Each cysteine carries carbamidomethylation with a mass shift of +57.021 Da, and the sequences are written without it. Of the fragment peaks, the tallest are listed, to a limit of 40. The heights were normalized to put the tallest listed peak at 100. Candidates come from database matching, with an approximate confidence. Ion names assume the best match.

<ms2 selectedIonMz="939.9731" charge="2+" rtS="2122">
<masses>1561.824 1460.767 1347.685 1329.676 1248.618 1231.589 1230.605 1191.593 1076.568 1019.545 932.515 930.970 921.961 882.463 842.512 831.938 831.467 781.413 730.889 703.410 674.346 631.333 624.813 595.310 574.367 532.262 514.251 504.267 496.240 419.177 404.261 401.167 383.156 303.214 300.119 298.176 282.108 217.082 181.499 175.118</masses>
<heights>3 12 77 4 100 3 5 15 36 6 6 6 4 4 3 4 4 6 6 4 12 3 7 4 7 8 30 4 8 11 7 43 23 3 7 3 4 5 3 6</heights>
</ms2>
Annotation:
175.118: y1
303.214: y2
404.261: y3
574.367: y5
703.410: y6
831.467: y7
932.515: y8
1019.545: y9
1076.568: y10
1191.593: y11
1248.618: y12
624.813: y12(2+)
1347.685: y13
674.346: y13(2+)
1460.767: y14
730.889: y14(2+)
1561.824: y15
781.413: y15(2+)
831.938: y16(2+)
882.463: y17(2+)
217.082: b2
419.177: b4
532.262: b5
631.333: b6
1230.605: y12-H2O
1231.589: y12-NH3
1329.676: y13-H2O
300.119: b3-H2O
401.167: b4-H2O
514.251: b5-H2O
504.267: a5
930.970: prec-H2O(2+)
Match: DTTTIVGDGSTQEAVTKR
Conf.: 99%
PTMs: none; Error: -0.7 ppm; Intensity explained: 90%; Cleavages seen: 16 of 17; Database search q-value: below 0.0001; Protein's organism: Pisum sativum; Neutral mass: 1877.932 Da; Stretches of unproven order: A14-V15

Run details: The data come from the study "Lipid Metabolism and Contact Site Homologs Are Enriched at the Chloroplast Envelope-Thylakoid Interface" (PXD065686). The sample was obtained from Lathyrus oleraceus. Recorded for this sample: material: chloroplast membrane fraction; extract: sucrose gradient membrane fraction, in-gel tryptic digest. The enzyme used for digestion was trypsin. Analysis was carried out on Orbitrap Eclipse.